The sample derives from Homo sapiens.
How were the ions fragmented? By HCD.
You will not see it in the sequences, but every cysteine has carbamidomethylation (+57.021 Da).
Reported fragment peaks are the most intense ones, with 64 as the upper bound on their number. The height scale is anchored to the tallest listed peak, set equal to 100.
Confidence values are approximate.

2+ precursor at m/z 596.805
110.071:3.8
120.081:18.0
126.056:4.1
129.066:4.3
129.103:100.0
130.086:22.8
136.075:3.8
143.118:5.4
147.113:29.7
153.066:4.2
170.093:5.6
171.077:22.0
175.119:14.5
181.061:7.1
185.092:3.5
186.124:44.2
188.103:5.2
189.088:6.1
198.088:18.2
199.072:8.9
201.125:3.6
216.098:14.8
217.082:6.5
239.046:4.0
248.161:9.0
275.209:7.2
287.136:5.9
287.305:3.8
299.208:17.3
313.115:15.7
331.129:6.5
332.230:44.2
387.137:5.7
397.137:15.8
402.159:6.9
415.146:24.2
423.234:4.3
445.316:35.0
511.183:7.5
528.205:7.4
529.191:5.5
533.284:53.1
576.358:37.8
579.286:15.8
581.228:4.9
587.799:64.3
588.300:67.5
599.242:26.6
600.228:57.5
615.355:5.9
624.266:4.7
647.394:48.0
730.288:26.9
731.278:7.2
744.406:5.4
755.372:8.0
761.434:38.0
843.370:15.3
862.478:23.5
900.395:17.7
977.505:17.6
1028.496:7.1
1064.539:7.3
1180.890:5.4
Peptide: QSDTNAMLGKK
P(correct): 99%
Modified residues: none
Elemental formula: C48H85N15O18S
Backbone bonds with an ion: 10 of 10
Source protein: YEATS domain-containing protein 4 (YEATS4, O95619)
Position in protein: 122-132
Organism: Homo sapiens
Identified fragments:
y1-H2O: 129.10
precursor-NH3++: 588.30
precursor-H2O++: 587.80
b6-NH3: 600.23
y6: 647.39
internal GK: 186.12
y3: 332.23
y7: 761.43
y5: 576.36
y4: 445.32
y1: 147.11
b7-H2O: 730.29
b6-H2O: 599.24
b4-NH3: 415.15
y8: 862.48
y1-NH3: 130.09
b2-H2O: 198.09
b9-H2O: 900.40
y9: 977.51
internal LGK: 299.21
b3-H2O: 313.12
b8-H2O: 843.37
b2: 216.10
b2-NH3: 199.07
b5-H2O: 528.21
y10: 1064.54
y2: 275.21
b7-NH3: 731.28
b10-H2O: 1028.50
b3: 331.13
internal DT: 217.08
internal DT-CO: 189.09
internal TNA: 287.14
b5-NH3: 529.19
y7-NH3: 744.41
a2: 188.10
y8-NH3++: 423.23